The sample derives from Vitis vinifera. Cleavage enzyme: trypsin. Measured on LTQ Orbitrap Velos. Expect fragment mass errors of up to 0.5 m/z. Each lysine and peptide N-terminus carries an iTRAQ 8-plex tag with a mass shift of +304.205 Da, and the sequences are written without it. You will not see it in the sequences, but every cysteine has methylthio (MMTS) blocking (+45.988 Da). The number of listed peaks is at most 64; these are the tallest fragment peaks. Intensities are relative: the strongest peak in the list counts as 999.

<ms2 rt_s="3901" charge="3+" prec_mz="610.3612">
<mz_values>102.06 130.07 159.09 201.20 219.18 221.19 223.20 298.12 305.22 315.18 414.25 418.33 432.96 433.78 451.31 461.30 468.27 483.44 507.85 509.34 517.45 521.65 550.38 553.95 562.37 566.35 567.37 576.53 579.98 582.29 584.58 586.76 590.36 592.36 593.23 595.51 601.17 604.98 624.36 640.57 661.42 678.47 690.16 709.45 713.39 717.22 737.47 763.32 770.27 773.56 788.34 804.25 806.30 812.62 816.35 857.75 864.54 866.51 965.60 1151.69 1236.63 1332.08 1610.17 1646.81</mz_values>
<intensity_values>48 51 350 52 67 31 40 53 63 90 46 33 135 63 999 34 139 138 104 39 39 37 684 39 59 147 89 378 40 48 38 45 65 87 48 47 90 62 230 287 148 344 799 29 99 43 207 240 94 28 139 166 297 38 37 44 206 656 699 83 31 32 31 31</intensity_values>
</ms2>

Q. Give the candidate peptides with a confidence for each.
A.
  YVGIEVWQVK (99%)

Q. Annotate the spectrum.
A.
ion	m/z
W immonium	159.09
y4^2	432.96
y1	451.31
b1	468.27
b6^2	483.44
y2	550.38
b7^2	576.53
b3	624.36
b8^2	640.57
y3-NH3	661.42
y3	678.47
b9^2	690.16
a4	709.45
b4	737.47
y4	864.54
b5	866.51
b6	965.60
b7	1151.69